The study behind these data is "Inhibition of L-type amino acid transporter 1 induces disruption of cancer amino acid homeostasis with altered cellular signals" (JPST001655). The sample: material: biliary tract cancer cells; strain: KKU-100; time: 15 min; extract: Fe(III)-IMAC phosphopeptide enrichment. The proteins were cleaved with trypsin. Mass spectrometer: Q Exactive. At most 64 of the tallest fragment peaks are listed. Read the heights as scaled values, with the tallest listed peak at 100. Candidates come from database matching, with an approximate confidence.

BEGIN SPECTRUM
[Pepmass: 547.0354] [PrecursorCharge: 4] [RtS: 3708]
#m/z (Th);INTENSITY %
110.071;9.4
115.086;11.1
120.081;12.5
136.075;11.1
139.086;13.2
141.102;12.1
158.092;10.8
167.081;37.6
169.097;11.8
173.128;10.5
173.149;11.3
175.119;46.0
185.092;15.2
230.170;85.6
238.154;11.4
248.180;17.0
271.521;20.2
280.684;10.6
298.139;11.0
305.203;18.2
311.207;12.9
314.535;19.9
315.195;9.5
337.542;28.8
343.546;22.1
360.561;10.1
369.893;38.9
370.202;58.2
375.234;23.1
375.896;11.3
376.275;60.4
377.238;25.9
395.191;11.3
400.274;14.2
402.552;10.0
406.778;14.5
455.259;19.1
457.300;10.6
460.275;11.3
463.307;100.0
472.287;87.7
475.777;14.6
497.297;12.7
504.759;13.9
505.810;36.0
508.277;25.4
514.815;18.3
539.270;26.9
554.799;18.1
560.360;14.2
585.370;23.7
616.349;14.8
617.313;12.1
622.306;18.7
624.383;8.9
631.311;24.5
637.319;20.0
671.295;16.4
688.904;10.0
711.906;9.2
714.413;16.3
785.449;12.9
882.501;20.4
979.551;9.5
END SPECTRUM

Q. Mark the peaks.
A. 175.12 (y1 +R), 375.23 (y3 +SL), 472.29 (y4 +P), 585.37 (y5 +L), 714.41 (y6 +E), 785.45 (y7 +A), 882.50 (y8 +P), 979.55 (y9 +P), 158.09 (y1-NH3), 455.26 (y4-NH3), 406.78 (b3-H3PO4++), 554.80 (b5-H3PO4++), 298.14 (int(PAE)), 395.19 (int(PPAE)), 508.28 (int(PPAEL)), 230.17 (intact tag)

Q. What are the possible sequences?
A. [TMT6plex]-K[TMT6plex]RS[Phospho]ES[Phospho]PPAELPSLR, probability 99%

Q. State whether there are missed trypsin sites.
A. Missed cleavage count: 2; located after K1 and R2.